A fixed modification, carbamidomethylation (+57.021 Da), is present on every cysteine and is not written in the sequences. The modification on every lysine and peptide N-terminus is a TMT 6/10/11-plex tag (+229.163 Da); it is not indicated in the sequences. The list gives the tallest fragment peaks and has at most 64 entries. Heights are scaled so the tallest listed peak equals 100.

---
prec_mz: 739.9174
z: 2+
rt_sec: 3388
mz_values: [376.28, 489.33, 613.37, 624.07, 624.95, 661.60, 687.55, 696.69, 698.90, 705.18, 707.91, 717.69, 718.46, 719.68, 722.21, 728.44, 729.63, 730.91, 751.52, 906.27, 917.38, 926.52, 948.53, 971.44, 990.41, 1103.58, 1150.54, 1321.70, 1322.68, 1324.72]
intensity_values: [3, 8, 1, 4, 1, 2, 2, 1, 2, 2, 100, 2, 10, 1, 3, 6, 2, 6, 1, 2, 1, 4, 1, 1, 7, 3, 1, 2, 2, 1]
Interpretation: VGQVDM(ox)DIK
How sure: secure
Alternatives: n/a
Mods: oxidation on M6; Theoretical neutral mass: 1477.8216 Da; Precursor error: -0.9 ppm; Backbone bonds with an ion: 4 of 8; Source protein: Kinesin-like protein KIF1C (KIF1C, O43896); Position in protein: 525-533; Neutral mass: 1477.820 Da; Order taken from the database: V1-V4, M6-D7
Peak identities:
489.33,y2
990.41,b7
730.91,p-H2O^2
728.44,b5
1103.58,b8
376.28,y1
729.63,b5 isotope
613.37,b4

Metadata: Sample origin: Homo sapiens. Conditions of this sample: fraction: 18. Proteins were proteolysed with trypsin. Fragmentation: CID; instrument: Orbitrap Fusion Lumos. Fragment m/z values are accurate only to about 0.5.